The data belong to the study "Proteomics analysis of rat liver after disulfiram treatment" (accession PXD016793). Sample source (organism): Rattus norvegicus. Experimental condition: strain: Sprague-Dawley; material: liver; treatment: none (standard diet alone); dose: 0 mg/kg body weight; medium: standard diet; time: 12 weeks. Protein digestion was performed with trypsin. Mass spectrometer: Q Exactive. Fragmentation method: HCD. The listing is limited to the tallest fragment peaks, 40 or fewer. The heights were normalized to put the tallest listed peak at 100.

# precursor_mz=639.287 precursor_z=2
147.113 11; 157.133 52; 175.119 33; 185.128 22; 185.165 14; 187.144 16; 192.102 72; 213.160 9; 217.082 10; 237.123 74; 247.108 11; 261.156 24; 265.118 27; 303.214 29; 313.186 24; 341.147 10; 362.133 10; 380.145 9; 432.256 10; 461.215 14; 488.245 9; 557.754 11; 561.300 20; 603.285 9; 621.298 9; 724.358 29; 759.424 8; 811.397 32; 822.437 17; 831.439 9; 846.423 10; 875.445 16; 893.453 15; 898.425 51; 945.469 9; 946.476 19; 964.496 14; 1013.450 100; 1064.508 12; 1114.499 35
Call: YTDSSYEEKR
Estimated confidence: 99%
Intensity explained: 54%; Specificity: one end was not made by the enzyme; Residues whose order the peaks leave open: none
Peak assignments: 175.119 y(1); 217.082 internal TD; 237.123 a(2); 247.108 b(2)-H2O; 265.118 b(2); 303.214 y(2); 362.133 b(3)-H2O; 380.145 b(3); 432.256 y(3); 557.754 y(9) 2+; 561.300 y(4); 724.358 y(5); 811.397 y(6); 898.425 y(7); 1013.450 y(8); 1114.499 y(9)